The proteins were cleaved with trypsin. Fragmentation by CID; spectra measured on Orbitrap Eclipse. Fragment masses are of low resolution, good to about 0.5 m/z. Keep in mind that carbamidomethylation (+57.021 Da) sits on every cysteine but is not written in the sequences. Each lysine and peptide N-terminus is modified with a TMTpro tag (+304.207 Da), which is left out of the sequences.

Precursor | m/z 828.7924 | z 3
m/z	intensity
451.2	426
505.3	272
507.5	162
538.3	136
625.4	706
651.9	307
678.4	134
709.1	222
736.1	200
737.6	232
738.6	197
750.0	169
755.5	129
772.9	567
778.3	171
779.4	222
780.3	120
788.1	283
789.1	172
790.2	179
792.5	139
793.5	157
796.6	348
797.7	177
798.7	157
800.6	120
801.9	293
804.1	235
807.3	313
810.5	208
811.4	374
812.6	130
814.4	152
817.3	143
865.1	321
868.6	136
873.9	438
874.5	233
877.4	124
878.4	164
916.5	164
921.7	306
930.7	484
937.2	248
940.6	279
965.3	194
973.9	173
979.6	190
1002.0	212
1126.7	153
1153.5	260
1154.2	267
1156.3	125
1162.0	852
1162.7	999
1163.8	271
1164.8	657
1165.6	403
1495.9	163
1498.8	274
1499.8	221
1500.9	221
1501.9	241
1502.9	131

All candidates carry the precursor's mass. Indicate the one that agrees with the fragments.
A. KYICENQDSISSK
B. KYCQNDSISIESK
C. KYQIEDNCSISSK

A: KYICENQDSISSK. Match counts for b and y ions: 16 for A, 9 for B and 12 for C.

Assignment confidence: confident
Fragment annotation:
  451.2 y1
  538.3 y2
  625.4 y3
  940.6 y6
  737.6 b1
  507.5 b3^2
  651.9 b5^2
  709.1 b6^2
  772.9 b7^2
  873.9 b9^2
  930.7 b10^2
  973.9 b11^2
  865.1 b9-H2O^2
  921.7 b10-H2O^2